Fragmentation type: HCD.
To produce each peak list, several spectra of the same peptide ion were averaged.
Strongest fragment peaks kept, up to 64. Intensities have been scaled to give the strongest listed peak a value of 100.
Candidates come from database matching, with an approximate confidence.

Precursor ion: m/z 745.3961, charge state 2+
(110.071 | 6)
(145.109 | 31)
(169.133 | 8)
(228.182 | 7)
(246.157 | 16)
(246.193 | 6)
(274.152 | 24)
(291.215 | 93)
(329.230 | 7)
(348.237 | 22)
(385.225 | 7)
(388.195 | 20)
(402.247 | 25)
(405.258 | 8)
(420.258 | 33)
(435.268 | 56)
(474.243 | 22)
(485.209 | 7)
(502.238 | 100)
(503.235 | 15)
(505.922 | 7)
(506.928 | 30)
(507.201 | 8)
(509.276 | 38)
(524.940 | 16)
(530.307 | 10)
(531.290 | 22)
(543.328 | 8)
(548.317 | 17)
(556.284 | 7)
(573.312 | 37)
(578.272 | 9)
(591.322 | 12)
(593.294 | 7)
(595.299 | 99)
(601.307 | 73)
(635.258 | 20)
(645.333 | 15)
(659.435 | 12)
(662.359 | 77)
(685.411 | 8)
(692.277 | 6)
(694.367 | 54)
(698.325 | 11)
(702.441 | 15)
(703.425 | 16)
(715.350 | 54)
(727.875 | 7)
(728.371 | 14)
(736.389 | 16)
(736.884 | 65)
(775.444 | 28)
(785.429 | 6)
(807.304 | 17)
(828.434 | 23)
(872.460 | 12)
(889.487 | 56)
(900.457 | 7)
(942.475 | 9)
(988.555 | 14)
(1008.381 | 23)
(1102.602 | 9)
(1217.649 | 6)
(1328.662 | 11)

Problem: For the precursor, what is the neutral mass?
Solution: 1488.778 Da, obtained as 2 × (m/z − 1.00728).

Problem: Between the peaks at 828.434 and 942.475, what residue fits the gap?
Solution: gap=114.041; residue=asparagine (N); residue mass=114.043

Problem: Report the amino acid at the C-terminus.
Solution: It is lysine (K).

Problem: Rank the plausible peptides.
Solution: [iTRAQ4plex]-ENNVNINQEK[iTRAQ4plex]
Est. probability: 0.99

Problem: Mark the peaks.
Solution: b3 = 502.238 | y1 = 291.215 | y4 = 662.359 | b4 = 601.307 | parent-NH3^2+ = 736.884 | y6 = 889.487 | b5 = 715.350 | a4 = 573.312 | y2 = 420.258 | tag ion = 145.109 | y5 = 775.444 | y2-H2O = 402.247 | b1 = 274.152 | b6 = 828.434 | a3 = 474.243 | y3-NH3 = 531.290 | b2 = 388.195 | y3 = 548.317 | parent-H2O^2+ = 736.389 | a1 = 246.157 | y4-NH3 = 645.333 | b3 M+1 = 503.235 | y7 = 988.555 | y6-NH3 = 872.460 | b5-NH3 = 698.325 | y3-H2O = 530.307 | b7 = 942.475 | y8 = 1102.602 | b3-NH3 = 485.209

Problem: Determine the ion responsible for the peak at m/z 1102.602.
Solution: The annotation at m/z 1102.602 is y8, which stands for the last 8 residues (NVNINQEK), charge 1+.

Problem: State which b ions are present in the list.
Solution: b1, b2, b3, b4, b5, b6 and b7.

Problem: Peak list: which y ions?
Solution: y1, y2, y3, y4, y5, y6, y7 and y8.